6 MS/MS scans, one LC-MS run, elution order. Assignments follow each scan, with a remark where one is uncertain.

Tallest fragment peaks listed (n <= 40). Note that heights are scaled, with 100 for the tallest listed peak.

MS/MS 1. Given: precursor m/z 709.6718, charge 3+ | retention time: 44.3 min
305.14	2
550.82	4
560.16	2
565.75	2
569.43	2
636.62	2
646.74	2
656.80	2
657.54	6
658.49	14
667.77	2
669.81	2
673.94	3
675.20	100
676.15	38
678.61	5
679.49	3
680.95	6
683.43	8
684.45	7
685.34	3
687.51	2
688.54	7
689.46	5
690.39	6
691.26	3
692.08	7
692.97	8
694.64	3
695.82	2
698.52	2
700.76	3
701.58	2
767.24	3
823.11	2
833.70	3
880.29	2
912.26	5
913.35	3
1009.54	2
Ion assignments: y3 +TGK = 305.14, y12++ = 680.95, b5 = 767.24, b8++ +IEQ = 569.43
Top hit: [+57.0215]-YC[+57.0215]RDDIEQVKELTDTGK
Confidence: 30%

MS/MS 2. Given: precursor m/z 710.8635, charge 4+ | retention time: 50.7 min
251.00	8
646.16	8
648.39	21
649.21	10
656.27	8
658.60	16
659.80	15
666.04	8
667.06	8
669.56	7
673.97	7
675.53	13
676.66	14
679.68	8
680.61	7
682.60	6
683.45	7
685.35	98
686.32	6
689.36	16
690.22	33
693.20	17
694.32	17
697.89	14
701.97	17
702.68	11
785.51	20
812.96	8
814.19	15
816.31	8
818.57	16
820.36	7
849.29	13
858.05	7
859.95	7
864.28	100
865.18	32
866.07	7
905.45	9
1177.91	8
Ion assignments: y6 = 656.27, y15++ = 820.36, y13-H2O++ = 689.36
Top hit: [+57.0215]-LHHVSSLAWLDEHTLVTTSHDASVK
Confidence: 15%
Next best: LHH[+57.0215]VSSLAWLDEHTLVTTSHDASVK (10%); LHHVSSLAWLD[+57.0215]EHTLVTTSHDASVK (10%); LHHVSSLAWLDEH[+57.0215]TLVTTSHDASVK (10%)
Positional isomers that this scan does not fully resolve.

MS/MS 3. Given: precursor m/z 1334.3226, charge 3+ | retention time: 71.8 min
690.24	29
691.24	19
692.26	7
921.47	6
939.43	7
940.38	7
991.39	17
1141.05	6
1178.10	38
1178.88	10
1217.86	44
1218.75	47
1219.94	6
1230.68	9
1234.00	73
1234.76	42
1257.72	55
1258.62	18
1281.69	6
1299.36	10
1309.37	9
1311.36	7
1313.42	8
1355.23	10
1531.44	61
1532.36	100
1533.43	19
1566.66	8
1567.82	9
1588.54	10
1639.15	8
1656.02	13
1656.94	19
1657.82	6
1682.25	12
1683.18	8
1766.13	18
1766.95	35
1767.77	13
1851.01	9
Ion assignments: y6 = 690.24, y18++ = 991.39, y21++ +PTT = 1141.05, y23++ +PG = 1217.86, y28++ = 1531.44, y31++ +STI = 1682.25, y33++ +PA = 1766.13, y35+++ +PA = 1234.00, y36+++ +A = 1257.72, b10 = 939.43, b15 = 1566.66, b32++ = 1656.02, b10-H2O = 921.47, b15 13C = 1567.82
Top hit: TEAPAPASTIPQESWPGPTTPSPTSRPPWAVDPAFAER via the M+1 peak
Confidence: 55%

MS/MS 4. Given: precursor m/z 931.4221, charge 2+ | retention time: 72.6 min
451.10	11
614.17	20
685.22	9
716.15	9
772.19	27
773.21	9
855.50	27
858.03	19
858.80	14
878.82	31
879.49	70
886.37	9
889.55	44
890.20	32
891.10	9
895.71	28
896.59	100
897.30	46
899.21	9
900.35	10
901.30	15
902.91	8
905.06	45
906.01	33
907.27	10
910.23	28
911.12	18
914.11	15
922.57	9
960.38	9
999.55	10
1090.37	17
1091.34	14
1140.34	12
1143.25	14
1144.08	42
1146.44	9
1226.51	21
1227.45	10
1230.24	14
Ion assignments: y3 +FER = 451.10, y4 +Y = 614.17, y5 +A = 685.22, y6 +S = 772.19, y8 +NL = 999.55, y9 +F = 1146.44, b6 = 716.15, b9 +FNL = 1090.37, b8-NH3 = 960.38, parent-H2O++ = 922.57, y6 13C = 773.21, b9 13C = 1091.34
Top hit: [+57.0215]-ANDTQEFNLSAYFER
Confidence: 25%
Next best: AND[+57.0215]TQEFNLSAYFER (5%); ANDTQE[+57.0215]FNLSAYFER (5%)
Positional isomers that this scan does not fully resolve.

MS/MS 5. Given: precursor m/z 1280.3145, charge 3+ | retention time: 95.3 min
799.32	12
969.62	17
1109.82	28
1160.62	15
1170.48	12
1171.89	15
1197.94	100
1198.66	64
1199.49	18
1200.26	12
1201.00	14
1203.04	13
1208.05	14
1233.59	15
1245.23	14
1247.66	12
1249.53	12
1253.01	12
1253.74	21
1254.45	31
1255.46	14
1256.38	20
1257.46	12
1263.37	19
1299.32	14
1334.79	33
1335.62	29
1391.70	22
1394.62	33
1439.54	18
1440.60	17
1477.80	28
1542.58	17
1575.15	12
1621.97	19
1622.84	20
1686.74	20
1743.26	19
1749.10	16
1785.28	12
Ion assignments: y7 = 799.32, y9 +AV = 969.62, y24++ = 1299.32, y25++ +A = 1334.79, y30++ = 1621.97, y31++ +E = 1686.74, y32++ +L = 1743.26, b11 = 1170.48
Top hit: APGQLEC[+57.0215]ETAIAALNSC[+57.0215]LRDLDQASLAAVSQQLAPR via the M+1 peak
Confidence: 70%
Next best: APGQLEC[+57.0215]ETAIAALNSC[+57.0215]LRDLDQ[+0.9840]ASLAAVSQQLAPR (10%)

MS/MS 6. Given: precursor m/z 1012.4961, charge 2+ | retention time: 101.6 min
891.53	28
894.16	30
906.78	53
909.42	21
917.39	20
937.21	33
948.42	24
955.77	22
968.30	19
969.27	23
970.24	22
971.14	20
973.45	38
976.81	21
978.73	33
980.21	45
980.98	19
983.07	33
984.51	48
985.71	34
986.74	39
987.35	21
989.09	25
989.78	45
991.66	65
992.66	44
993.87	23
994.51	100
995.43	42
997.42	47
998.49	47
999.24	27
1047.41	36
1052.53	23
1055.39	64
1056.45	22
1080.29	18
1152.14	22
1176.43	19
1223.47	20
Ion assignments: nothing assigned
Top hit: none found

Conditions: The digesting enzyme was trypsin. How were the ions fragmented? By CID. Low-resolution MS/MS; allow 0.5 m/z on fragment masses.